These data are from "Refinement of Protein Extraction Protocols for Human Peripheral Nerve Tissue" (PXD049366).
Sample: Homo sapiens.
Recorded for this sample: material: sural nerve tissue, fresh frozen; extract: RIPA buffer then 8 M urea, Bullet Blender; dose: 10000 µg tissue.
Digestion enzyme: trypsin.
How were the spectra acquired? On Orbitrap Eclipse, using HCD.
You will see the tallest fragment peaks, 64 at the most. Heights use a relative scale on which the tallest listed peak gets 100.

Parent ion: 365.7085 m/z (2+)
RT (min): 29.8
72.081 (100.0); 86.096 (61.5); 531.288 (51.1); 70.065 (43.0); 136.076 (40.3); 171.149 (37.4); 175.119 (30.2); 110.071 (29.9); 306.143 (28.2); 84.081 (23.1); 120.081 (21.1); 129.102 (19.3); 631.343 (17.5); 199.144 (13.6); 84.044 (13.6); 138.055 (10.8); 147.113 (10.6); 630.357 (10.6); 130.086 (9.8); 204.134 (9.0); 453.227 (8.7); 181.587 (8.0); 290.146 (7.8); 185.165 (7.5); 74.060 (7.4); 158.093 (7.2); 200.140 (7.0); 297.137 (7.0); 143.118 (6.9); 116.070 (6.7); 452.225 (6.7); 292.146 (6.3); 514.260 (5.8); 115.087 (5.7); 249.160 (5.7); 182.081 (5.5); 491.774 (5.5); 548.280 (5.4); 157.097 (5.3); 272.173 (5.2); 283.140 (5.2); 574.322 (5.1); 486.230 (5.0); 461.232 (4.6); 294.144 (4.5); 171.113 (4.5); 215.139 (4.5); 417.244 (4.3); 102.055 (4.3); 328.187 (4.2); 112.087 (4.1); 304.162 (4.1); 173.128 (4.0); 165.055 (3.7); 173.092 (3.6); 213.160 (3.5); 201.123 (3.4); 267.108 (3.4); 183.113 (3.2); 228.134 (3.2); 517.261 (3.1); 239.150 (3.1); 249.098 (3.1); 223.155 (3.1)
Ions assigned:
72.081 → Imm-V
84.081 → Imm-K-NH3
86.096 → Imm-L/I
129.102 → a2
130.086 → y1-NH3
147.113 → y1
157.097 → b2
204.134 → y2
461.232 → y5
574.322 → y6
631.343 → y7
Likeliest peptide: VGLDAAGK
Estimated probability: 0.75
Lower-ranked matches: something unlisted (confidence 0.25)
Measured neutral mass: 729.402 Da